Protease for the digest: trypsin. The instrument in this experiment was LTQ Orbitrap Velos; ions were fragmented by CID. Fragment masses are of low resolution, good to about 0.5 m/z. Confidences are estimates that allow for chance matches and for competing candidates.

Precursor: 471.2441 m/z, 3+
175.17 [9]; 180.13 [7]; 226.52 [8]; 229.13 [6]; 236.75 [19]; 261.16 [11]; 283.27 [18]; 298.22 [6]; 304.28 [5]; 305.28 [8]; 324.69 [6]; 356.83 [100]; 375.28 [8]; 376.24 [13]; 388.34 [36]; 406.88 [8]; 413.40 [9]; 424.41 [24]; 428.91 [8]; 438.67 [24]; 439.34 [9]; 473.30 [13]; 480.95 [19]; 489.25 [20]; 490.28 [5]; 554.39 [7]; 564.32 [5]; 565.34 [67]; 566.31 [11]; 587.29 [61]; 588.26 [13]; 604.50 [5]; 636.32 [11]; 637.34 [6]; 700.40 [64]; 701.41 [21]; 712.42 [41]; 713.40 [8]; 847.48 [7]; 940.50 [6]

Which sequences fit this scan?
{"(itraq8)-M(ox)LM(ox)LDPAER": "99%"}

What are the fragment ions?
mz,ion
175.17,y1
236.75,y4++
283.27,b2++
304.28,y2
356.83,b3++
375.28,y3
413.40,b4++
424.41,y7++
480.95,y8++
565.34,b2
566.31,b2 M+1
587.29,y5
588.26,y5 M+1
700.40,y6
701.41,y6 M+1
712.42,b3
713.40,b3 M+1
847.48,y7
940.50,b5

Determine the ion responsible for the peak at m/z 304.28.
At m/z 304.28: y2, corresponding to the last 2 residues (ER), charge 1+.

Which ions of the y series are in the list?
y1, y2, y3, y4, y5, y6, y7 and y8.

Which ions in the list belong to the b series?
b2, b3, b4 and b5.

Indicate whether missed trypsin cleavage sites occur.
None were missed.